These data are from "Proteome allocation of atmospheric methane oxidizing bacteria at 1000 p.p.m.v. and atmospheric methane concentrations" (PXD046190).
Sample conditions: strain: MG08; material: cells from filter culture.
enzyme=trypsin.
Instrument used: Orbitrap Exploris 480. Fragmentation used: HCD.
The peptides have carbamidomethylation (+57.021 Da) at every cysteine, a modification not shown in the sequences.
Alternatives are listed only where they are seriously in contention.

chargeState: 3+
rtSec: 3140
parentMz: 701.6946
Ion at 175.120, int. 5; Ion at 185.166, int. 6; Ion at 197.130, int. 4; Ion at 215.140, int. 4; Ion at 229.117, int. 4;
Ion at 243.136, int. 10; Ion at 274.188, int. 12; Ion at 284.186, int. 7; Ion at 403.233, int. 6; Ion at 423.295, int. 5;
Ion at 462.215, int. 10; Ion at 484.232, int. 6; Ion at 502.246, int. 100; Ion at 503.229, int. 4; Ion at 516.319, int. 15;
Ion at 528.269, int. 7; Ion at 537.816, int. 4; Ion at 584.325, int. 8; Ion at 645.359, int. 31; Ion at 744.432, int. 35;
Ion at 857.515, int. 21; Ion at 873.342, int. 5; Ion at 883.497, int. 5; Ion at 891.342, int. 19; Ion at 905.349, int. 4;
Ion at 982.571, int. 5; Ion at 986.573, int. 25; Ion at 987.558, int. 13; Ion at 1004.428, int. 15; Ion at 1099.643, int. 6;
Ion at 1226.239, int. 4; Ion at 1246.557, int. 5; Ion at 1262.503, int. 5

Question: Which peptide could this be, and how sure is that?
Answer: VDM[Oxidation]VDDAELLELVELEVR, probability 99%

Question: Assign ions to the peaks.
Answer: {"y1": 175.120, "EL-CO internal": 215.140, "VE internal": 229.117, "EL internal": 243.136, "y2": 274.188, "y3": 403.233, "y4": 516.319, "y5": 645.359, "y6": 744.432, "y7": 857.515, "b8-H2O": 873.342, "b8": 891.342, "b9": 1004.428, "y9": 1099.643, "b11": 1246.557}